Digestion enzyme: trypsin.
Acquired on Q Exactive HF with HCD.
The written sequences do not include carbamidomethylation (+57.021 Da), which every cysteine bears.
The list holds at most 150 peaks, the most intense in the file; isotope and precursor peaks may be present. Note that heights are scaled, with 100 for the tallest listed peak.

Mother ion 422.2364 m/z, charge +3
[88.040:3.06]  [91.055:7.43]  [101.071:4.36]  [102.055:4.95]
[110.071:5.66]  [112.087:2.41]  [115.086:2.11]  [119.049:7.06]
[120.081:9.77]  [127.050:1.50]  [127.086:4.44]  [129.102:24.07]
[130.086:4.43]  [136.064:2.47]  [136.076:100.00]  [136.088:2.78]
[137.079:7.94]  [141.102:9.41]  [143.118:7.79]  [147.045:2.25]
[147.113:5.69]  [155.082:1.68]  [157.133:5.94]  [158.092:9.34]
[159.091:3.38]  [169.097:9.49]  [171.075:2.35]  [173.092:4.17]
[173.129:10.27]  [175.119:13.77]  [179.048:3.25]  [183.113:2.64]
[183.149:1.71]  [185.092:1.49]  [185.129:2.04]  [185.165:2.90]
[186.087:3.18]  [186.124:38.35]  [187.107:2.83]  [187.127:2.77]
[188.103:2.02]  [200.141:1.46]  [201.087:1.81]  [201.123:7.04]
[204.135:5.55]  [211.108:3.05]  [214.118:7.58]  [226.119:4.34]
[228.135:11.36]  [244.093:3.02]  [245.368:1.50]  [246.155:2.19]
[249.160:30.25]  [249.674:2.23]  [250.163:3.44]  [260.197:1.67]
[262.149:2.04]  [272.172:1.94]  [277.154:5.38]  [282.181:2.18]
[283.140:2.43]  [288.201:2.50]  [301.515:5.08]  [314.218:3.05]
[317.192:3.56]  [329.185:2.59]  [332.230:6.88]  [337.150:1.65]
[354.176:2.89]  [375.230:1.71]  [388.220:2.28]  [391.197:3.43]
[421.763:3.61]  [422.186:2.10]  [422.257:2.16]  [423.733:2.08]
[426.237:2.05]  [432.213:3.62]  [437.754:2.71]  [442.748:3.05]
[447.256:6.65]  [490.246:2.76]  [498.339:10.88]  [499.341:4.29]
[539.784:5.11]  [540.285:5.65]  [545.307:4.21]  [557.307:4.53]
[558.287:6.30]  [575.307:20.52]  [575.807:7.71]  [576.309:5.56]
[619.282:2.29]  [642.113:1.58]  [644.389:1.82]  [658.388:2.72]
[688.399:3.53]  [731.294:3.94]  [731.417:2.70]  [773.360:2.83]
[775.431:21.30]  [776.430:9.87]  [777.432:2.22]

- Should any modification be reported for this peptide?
  Modifications to report: none.

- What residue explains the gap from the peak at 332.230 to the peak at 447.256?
  The spacing comes out at 115.026. That corresponds to aspartate (D), residue mass 115.027.

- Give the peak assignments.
  * 147.11 = y1
* 204.14 = y2
* 332.23 = y3
* 447.26 = y4
* 688.40 = y6
* 775.43 = y7
* 388.22 = y7++
* 437.75 = y8++
* 277.15 = b2
* 391.20 = b3
* 129.10 = y1-H2O
* 130.09 = y1-NH3
* 186.12 = y2-H2O
* 187.11 = y2-NH3
* 314.22 = y3-H2O
* 557.31 = y5-H2O
* 558.29 = y5-NH3
* 249.16 = a2
* 329.19 = int. SIQ
* 88.04 = immonium D
* 101.07 = immonium Q
* 136.08 = immonium Y
* 137.08 = immonium Y iso1
* 187.13 = y2-H2O iso1
* 250.16 = a2 iso1
* 776.43 = y7 iso1
* 777.43 = y7 iso2

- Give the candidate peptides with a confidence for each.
  1) YLNVSIQDKGK (99%)

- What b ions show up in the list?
  b2 and b3.